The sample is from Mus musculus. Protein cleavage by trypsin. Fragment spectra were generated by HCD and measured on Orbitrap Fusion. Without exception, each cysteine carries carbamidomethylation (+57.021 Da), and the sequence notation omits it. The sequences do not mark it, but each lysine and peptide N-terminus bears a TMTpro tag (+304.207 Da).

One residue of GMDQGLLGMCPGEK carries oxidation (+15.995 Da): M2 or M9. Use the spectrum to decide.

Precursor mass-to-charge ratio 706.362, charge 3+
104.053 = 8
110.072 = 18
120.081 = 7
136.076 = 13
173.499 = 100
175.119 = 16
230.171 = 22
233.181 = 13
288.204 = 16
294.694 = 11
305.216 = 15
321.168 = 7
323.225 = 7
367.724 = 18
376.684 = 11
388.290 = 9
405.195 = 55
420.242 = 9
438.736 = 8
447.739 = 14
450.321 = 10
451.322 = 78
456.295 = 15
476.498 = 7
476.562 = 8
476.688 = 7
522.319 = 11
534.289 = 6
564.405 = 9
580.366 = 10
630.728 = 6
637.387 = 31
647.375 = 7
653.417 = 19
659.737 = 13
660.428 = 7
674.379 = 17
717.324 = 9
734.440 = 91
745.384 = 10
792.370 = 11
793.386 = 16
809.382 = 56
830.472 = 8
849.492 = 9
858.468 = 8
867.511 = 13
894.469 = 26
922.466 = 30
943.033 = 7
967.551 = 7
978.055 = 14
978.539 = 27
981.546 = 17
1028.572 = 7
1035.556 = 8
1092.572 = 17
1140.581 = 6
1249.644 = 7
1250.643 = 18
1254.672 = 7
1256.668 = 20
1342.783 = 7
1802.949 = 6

The ion evidence from b(5) at 809.382, b(6) at 922.466 and b(8) at 1092.572 matches a modified M2 and not a modification on M9. GM[Oxidation]DQGLLGMCPGEK, modified at M2.

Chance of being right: 99%
Peak assignments: 734.440 = y(4) | 451.322 = y(1) | 809.382 = b(5) | 637.387 = y(3) | 922.466 = b(6) | 894.469 = y(5) | 367.724 = y(4)++ | 1092.572 = b(8) | 305.216 = tag ion | 447.739 = y(5)++ | 745.384 = b(5)-CH4SO | 580.366 = y(2) | 1035.556 = b(7) | 104.053 = imm M | 438.736 = y(5)-H2O++ | 858.468 = b(6)-CH4SO | 1028.572 = b(8)-CH4SO